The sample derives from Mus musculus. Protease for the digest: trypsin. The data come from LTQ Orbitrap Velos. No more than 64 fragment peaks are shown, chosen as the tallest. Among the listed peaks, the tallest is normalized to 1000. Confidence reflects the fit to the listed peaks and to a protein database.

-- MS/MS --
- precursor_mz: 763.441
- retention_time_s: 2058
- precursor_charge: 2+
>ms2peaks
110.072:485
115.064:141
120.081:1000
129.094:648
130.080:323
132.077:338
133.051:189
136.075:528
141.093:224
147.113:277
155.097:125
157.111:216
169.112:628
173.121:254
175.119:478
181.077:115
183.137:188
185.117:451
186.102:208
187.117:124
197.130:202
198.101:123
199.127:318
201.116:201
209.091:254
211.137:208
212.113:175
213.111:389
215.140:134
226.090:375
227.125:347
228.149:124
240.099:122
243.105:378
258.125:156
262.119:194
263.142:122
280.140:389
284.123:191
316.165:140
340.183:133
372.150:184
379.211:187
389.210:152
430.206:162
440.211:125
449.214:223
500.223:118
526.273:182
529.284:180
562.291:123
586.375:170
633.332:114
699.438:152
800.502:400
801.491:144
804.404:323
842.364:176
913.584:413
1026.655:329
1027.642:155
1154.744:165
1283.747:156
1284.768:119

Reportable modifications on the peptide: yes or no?
No, none.

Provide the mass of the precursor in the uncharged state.
1524.867 Da, where the mass equals 2 times (m/z − 1.00728).

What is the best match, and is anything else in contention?
* NQEQLLTLANILR | almost certain, 99%

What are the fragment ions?
y1 (175.119); y8 (913.584); y7 (800.502); b2 (243.105); y9 (1026.655); b3 (372.150); y5 (586.375); y10 (1154.744); y11 (1283.747); y6 (699.438)